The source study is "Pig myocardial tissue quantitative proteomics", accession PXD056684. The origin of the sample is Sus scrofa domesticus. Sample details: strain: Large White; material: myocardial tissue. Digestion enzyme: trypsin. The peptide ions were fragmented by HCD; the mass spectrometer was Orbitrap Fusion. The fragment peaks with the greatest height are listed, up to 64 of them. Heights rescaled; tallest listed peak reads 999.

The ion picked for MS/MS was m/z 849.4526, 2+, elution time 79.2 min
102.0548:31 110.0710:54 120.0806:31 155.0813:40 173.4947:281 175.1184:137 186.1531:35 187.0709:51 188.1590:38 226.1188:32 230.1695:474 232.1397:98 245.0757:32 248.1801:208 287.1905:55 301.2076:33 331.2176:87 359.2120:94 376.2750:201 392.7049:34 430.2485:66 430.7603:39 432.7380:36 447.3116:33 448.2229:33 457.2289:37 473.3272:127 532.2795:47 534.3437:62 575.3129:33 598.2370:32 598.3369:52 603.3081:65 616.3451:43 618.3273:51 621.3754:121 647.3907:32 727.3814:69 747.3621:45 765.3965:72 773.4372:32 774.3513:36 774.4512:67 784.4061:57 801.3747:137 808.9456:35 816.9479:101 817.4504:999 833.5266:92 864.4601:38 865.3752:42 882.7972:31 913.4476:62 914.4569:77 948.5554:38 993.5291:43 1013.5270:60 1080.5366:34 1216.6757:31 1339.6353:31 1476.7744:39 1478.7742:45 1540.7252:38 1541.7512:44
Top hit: (+229.16)-GMGGAM(+15.99)DLVSSAK(+229.16), highly likely, 90%
Mods: a TMT 6/10/11-plex tag on the N-terminus, oxidation on M6 and a TMT 6/10/11-plex tag on K13
Molecular formula: C65[13C]8H126N16[15N]2O23S2
Calculated mass: 1696.8894 Da
Precursor error: +0.7 ppm
Backbone bonds with an ion: 9 of 12
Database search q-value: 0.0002
Neutral mass: 1696.891 Da
Order not shown by the fragments: M2-G4, L8-V9
Ion assignments: [(376.2750, "y1"), (447.3116, "y2"), (534.3437, "y3"), (621.3754, "y4"), (833.5266, "y6"), (948.5554, "y7"), (287.1905, "b1"), (532.2795, "b4"), (603.3081, "b5"), (865.3752, "b7"), (1216.6757, "y11-CH4SO"), (801.3747, "b7-CH4SO"), (914.4569, "b8-CH4SO"), (1013.5270, "b9-CH4SO"), (575.3129, "a5"), (817.4504, "prec-CH4SO++"), (230.1695, "tag ion")]